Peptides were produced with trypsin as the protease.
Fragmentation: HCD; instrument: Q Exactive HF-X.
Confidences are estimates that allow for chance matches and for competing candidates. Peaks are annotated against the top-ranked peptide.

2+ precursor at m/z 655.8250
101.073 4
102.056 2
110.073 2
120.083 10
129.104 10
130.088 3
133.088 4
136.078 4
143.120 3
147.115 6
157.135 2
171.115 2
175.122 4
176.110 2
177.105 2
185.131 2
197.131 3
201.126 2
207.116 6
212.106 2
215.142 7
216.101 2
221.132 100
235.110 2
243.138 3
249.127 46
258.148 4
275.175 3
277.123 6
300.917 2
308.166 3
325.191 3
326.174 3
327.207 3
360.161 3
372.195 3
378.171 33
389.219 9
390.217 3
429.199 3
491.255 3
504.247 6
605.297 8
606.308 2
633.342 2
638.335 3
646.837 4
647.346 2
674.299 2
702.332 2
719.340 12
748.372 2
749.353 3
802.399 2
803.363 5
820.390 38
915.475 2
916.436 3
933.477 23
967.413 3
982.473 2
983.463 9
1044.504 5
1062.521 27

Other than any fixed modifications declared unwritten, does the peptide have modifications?
No, none to report.

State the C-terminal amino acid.
Lysine, symbol K.

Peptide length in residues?
Its length is 11 residues.

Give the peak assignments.
immonium Q = 101.073 | immonium E = 102.056 | immonium F = 120.083 | y1-18 = 129.104 | y1-17 = 130.088 | y1 = 147.115 | IT-18 internal = 197.131 | IT internal = 215.142 | TN internal = 216.101 | a2 = 221.132 | EI internal = 243.138 | b2 = 249.127 | y2-17 = 258.148 | y2 = 275.175 | FE internal = 277.123 | b3-18 = 360.161 | y3-17 = 372.195 | b3 = 378.171 | y3 = 389.219 | b4 = 491.255 | y4 = 504.247 | y5 = 605.297 | y6 = 719.340 | y7-17 = 803.363 | y7 = 820.390 | y8 = 933.477 | y9-18 = 1044.504 | y9 = 1062.521

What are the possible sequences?
TFEITNTDNQK
Probability correct: 0.99
Competing matches: -